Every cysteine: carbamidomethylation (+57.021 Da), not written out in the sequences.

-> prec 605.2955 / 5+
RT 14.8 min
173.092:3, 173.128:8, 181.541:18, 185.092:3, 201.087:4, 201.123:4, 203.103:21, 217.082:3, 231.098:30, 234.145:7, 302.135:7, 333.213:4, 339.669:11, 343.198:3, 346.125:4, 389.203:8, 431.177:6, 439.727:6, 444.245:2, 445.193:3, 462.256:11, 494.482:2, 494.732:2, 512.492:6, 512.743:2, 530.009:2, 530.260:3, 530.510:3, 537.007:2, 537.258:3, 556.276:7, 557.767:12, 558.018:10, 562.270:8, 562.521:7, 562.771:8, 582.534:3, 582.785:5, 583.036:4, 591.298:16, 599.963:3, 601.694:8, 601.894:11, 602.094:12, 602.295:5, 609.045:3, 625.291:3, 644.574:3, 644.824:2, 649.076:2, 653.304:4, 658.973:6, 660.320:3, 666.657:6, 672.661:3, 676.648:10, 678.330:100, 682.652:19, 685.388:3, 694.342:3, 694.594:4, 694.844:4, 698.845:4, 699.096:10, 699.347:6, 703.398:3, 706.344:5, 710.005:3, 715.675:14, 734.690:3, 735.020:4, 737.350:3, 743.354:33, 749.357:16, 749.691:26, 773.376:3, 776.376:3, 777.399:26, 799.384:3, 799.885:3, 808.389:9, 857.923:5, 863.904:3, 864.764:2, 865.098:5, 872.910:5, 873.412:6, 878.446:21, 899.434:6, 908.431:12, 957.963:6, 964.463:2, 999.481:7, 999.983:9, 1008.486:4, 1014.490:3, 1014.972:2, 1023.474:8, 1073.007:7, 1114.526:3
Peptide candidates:
1) TEAEPTHVNEEKLEHETAVTVSEEVSK: near certain
Modified residues: none
Elemental formula: C127H204N34O51
Intensity explained: 60%
Taxon: Homo sapiens
Annotated peaks:
- 173.092: TA internal
- 173.128: VT-CO internal
- 201.087: EA internal
- 201.123: VT internal
- 203.103: a2
- 217.082: SE internal
- 231.098: b2
- 234.145: y2
- 302.135: b3
- 333.213: y3
- 339.669: y6²⁺
- 346.125: SEE internal
- 389.203: y7²⁺
- 431.177: b4
- 439.727: y8²⁺
- 444.245: y4-H2O
- 445.193: VSEE internal
- 462.256: y4
- 591.298: y5
- 601.694: p-H2O⁵⁺
- 601.894: p-NH3⁵⁺
- 602.094: p-NH3⁵⁺ 13C
- 602.295: p-NH3⁵⁺ 13C2
- 625.291: b16³⁺
- 658.973: b17³⁺
- 660.320: y6-H2O
- 678.330: y6
- 682.652: b18³⁺
- 699.347: y13-H2O²⁺
- 715.675: b19³⁺
- 749.357: b20³⁺
- 749.691: b20³⁺ 13C
- 777.399: y7
- 863.904: b15-H2O²⁺
- 864.764: y23³⁺
- 865.098: y23³⁺ 13C
- 872.910: b15²⁺
- 873.412: b15²⁺ 13C
- 878.446: y8
- 1023.474: b18²⁺
- 1073.007: b19²⁺
- 1114.526: b20-H2O²⁺

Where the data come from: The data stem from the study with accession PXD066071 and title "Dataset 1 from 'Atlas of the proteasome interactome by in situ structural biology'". The sample derives from Homo sapiens. Sample details: treatment: in situ SDA crosslinking with UV; fraction: SEC fraction 5. Proteins were digested with trypsin. The data come from Orbitrap Eclipse.